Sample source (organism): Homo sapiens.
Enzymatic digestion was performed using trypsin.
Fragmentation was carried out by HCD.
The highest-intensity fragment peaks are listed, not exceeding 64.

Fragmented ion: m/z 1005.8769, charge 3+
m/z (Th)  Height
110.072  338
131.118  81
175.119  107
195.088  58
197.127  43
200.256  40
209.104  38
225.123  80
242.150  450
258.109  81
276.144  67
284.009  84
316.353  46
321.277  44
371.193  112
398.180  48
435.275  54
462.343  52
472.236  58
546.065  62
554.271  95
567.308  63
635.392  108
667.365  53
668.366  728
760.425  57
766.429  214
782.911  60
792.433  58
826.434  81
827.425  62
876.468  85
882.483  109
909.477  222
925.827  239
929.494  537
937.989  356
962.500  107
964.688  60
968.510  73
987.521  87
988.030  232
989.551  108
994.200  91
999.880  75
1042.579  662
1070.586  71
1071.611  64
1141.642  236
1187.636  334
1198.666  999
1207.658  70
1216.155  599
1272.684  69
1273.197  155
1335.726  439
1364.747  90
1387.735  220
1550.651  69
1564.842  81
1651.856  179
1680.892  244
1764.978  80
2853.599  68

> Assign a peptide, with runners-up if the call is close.
* LQETLGPHYVLLSSAAHGVLYMSLFIR (99%)

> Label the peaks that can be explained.
175.119 y1 | 435.275 y3 | 635.392 y5 | 766.429 y6 | 929.494 y7 | 1042.579 y8 | 1141.642 y9 | 1198.666 y10 | 1335.726 y11 | 668.366 y11++ | 1564.842 y14 | 782.911 y14++ | 1651.856 y15 | 826.434 y15++ | 1764.978 y16 | 1070.586 y19++ | 1187.636 y21++ | 1216.155 y22++ | 1272.684 y23++ | 882.483 y24+++ | 1387.735 y25++ | 242.150 b2 | 371.193 b3 | 472.236 b4 | 876.468 b8 | 1364.747 b12 | 1680.892 b16 | 909.477 b17++ | 937.989 b18++ | 987.521 b19++ | 1207.658 y22-NH3++ | 225.123 b2-NH3 | 567.308 b5-H2O | 999.880 precursor-H2O+++ | 195.088 internal HG | 209.104 internal AH | 258.109 internal QE | 398.180 internal PHY | 110.072 H immonium | 1273.197 y23++ 13C